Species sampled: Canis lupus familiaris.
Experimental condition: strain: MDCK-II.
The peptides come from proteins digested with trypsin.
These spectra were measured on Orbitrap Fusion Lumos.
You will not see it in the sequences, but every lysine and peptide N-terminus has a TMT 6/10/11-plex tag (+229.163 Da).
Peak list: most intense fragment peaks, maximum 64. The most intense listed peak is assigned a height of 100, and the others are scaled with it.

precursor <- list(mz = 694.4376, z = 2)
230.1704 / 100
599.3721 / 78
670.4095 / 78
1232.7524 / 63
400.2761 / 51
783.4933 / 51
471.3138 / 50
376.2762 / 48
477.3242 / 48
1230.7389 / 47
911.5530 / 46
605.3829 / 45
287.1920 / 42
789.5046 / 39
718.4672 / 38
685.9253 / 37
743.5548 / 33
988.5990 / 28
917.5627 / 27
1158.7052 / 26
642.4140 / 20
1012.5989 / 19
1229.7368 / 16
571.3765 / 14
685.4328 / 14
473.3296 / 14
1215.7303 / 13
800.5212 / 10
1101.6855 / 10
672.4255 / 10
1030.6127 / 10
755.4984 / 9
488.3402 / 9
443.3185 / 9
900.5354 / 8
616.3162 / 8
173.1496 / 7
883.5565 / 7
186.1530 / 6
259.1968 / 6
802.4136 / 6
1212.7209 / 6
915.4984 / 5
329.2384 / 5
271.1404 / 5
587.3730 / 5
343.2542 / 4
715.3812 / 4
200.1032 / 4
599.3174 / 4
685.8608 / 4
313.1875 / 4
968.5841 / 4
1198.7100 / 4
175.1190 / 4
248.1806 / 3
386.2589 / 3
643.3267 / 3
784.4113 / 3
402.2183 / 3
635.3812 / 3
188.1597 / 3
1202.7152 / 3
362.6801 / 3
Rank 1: GLAQALQTK (99%)
Monoisotopic mass: 1386.8600 Da
Mass error: +0.4 ppm
Share of listed intensity explained: 73%
Bond coverage: 8 of 8
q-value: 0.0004
Order not shown by the fragments: none
Ion assignments:
230.1704 / 100 = whole tag
599.3721 / 78 = b4+
670.4095 / 78 = b5+
1232.7524 / 63 = ?
400.2761 / 51 = b2+
783.4933 / 51 = b6+
471.3138 / 50 = b3+
376.2762 / 48 = y1+
477.3242 / 48 = y2+
1230.7389 / 47 = ?
911.5530 / 46 = b7+
605.3829 / 45 = y3+
287.1920 / 42 = b1+
789.5046 / 39 = y5+
718.4672 / 38 = y4+
685.9253 / 37 = p-NH3++
743.5548 / 33 = ?
988.5990 / 28 = y7+
917.5627 / 27 = y6+
1158.7052 / 26 = ?
642.4140 / 20 = a5+
1012.5989 / 19 = b8+
1229.7368 / 16 = ?
571.3765 / 14 = a4+
685.4328 / 14 = p-H2O++
473.3296 / 14 = ?
1215.7303 / 13 = ?
800.5212 / 10 = ?
1101.6855 / 10 = y8+
672.4255 / 10 = ?
1030.6127 / 10 = ?
755.4984 / 9 = a6+
488.3402 / 9 = ?
443.3185 / 9 = a3+
900.5354 / 8 = y6-NH3+
616.3162 / 8 = ?
173.1496 / 7 = ?
883.5565 / 7 = a7+
186.1530 / 6 = ?
259.1968 / 6 = a1+
802.4136 / 6 = ?
1212.7209 / 6 = ?
915.4984 / 5 = ?
329.2384 / 5 = ?
271.1404 / 5 = int AQA
587.3730 / 5 = y3-H2O+
343.2542 / 4 = ?
715.3812 / 4 = ?
200.1032 / 4 = int AQ
599.3174 / 4 = ?
685.8608 / 4 = ?
313.1875 / 4 = int LAQ
968.5841 / 4 = ?
1198.7100 / 4 = ?
175.1190 / 4 = ?
248.1806 / 3 = ?
386.2589 / 3 = ?
643.3267 / 3 = ?
784.4113 / 3 = ?
402.2183 / 3 = ?
635.3812 / 3 = ?
188.1597 / 3 = ?
1202.7152 / 3 = ?
362.6801 / 3 = ?